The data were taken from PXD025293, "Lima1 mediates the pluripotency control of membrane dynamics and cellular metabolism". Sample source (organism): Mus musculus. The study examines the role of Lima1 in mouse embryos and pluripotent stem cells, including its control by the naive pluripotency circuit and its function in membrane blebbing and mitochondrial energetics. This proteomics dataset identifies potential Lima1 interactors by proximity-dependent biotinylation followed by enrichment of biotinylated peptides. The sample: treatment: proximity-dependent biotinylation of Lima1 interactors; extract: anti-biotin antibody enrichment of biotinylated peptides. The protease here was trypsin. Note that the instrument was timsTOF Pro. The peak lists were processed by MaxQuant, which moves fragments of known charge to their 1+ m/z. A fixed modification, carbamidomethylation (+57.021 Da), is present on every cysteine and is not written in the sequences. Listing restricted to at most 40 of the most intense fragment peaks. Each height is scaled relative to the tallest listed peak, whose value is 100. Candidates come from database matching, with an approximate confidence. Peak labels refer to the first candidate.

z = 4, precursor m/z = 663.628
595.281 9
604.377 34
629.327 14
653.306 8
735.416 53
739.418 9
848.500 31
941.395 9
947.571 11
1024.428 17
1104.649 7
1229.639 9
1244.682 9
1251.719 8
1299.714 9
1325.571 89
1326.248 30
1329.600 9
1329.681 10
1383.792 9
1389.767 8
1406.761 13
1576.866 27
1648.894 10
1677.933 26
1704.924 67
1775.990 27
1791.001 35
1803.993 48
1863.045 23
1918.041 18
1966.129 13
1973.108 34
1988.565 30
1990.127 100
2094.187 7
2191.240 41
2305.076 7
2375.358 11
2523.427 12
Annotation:
604.38 → y5
735.42 → y6 +M
848.50 → y7 +I
947.57 → y8 +V
1966.13 → y18
2094.19 → y19 +Q
2191.24 → y20 +P
2523.43 → y23 +FGK
1406.76 → b14
1576.87 → b16 +IG
1704.92 → b17 +Q
1803.99 → b18 +V
1244.68 → b24-NH3²⁺
1775.99 → a18
1326.25 → parent²⁺
Proposed peptides: {"GAFGKPQGTVARVHIGQVIMSIRTK": "90%"}
PTMs: none; Molecular formula: C117H199N37O31S; Monoisotopic mass: 2650.4853 Da; Bond coverage: 10 of 24; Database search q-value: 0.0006; Measured neutral mass: 2650.483 Da